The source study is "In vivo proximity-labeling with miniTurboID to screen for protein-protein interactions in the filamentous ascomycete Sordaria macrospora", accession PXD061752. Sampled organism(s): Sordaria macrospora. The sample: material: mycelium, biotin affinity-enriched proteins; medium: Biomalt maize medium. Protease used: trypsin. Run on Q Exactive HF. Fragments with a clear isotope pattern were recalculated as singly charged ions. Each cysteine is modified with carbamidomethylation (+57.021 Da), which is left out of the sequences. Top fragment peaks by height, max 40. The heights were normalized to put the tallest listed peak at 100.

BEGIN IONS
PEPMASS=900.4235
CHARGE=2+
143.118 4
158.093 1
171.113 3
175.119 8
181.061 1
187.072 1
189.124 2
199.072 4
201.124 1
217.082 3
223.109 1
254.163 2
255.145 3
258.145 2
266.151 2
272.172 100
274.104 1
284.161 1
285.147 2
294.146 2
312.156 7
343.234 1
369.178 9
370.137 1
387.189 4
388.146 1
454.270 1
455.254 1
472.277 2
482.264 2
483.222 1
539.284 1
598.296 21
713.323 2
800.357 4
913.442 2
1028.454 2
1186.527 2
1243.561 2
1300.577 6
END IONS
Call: ESLGLGGGTDLSDPNDPR
Probability: 99%
Modified residues: none
Formula: C73H118N22O31
Monoisotopic mass: 1798.8333 Da
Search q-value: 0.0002
Protein: Rho GDP-dissociation inhibitor (SMACR_04679, A0A8S8ZS16)
Organism: Sordaria macrospora
Peak labels:
| m/z | ion |
|---|---|
| 175.119 | y1 |
| 272.172 | y2 |
| 598.296 | y5 |
| 713.323 | y6 |
| 800.357 | y7 |
| 913.442 | y8 |
| 1028.454 | y9 |
| 1186.527 | y11 |
| 1243.561 | y12 |
| 1300.577 | y13 |
| 217.082 | b2 |
| 387.189 | b4 |
| 158.093 | y1-17 |
| 254.163 | y2-18 |
| 255.145 | y2-17 |
| 199.072 | b2-18 |
| 312.156 | b3-18 |
| 369.178 | b4-18 |
| 482.264 | b5-18 |
| 539.284 | b6-18 |
| 143.118 | LG-28 internal |
| 171.113 | LG internal |
| 201.124 | SL internal |
| 258.145 | SLG internal |
| 274.104 | GTD internal |